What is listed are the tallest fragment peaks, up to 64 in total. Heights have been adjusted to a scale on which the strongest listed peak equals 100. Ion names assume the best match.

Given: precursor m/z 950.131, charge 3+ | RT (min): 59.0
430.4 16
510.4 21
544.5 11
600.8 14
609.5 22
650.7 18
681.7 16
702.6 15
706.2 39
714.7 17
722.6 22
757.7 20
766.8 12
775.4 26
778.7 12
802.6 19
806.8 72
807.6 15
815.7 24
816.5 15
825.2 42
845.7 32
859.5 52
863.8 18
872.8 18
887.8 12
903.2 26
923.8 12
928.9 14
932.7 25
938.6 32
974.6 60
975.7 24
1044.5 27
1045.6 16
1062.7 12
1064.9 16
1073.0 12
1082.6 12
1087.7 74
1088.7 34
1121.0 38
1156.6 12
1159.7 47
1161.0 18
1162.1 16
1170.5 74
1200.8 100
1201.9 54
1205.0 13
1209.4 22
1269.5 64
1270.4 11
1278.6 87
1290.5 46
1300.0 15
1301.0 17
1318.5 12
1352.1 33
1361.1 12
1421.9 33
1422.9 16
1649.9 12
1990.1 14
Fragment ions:
510.4  y4
609.5  y5 +V
722.6  y6 +L
859.5  y7 +H
430.4  y7++
974.6  y8 +D
1087.7  y9 +I
544.5  y9++
1200.8  y10 +I
1300.0  y11 +V
650.7  y11++
714.7  y12++ +Q
845.7  y14++ +FD
903.2  y15++ +D
1209.4  y21++
806.8  y21+++
887.8  y24+++ +AGD
815.7  b8
1044.5  b11 +GGD
1159.7  b12 +D
1421.9  b14 +FD
775.4  b15++ +Q
825.2  b16++ +V
1990.1  b19 +IID
1121.0  b21++ +HL
1170.5  b22++ +V
1352.1  b25++ +SEF
1205.0  b23-H2O++
702.6  b7 or b14-H2O++
816.5  b8 isotope
975.7  y8 isotope
1045.6  b11 isotope
1088.7  y9 isotope
1201.9  y10 isotope
1422.9  b14 isotope
Match: STAGDNRLGGDDFDQVIIDHLVSEFK
Match probability: 0.99
Modifications: none; Elemental formula: C123H190N34O44; Monoisotopic mass: 2847.3675 Da; Bonds covered: 15 of 25; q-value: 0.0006; Protein match: Chaperone protein DnaK (dnaK, P17820); Residues: 190-215; Observed mass: 2847.371 Da

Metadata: Source species: Bacillus subtilis subsp. subtilis str. 168. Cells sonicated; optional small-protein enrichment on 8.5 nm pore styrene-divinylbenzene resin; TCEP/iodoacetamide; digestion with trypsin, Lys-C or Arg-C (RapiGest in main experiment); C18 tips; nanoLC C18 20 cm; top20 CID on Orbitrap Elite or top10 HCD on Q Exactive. Recorded for this sample: strain: 168 trp+; material: cells (intracellular proteins); extract: Lys-C digest; method: LTQ Orbitrap Elite, CID. Proteolysis was carried out with trypsin. Fragmentation method: CID. Low-resolution MS/MS; allow 0.5 m/z on fragment masses.